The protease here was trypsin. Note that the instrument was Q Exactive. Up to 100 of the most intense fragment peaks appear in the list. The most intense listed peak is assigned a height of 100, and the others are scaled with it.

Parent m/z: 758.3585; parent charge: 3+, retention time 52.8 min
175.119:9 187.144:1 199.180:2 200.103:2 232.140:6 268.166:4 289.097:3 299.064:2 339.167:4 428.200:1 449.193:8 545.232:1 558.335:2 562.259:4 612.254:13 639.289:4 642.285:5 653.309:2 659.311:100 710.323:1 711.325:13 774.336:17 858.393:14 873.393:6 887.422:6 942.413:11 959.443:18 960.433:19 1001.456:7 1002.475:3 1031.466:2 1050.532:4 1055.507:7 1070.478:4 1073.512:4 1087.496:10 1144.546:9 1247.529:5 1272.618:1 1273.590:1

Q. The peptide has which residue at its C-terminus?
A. R = arginine.

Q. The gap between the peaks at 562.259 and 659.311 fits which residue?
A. Taking the difference yields 97.052, in agreement with proline (P), residue mass 97.053.

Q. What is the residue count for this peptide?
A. It has 20 residues.

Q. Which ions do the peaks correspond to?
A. y1 175.119, y2 232.140, y5 562.259, y6 659.311, y7 774.336, y8 887.422, y9 1001.456, b5 653.309, b6 710.323, b7 873.393, b8 960.433, b9 1073.512, b10 1144.546, b11 1272.618, y5-NH3 545.232, y6-NH3 642.285, b7-H2O++ 428.200, b8-H2O 942.413, b9-H2O 1055.507, a2 199.180, internal-AQ 200.103

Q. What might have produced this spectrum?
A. ILC[Carbamidomethyl]EHGYSLAQNLDPNSEGR [0.99]

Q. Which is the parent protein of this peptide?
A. Callose synthase 9 (CALS9, Q9SFU6), residues 66 to 85 (other genes whose proteins hold it: 2).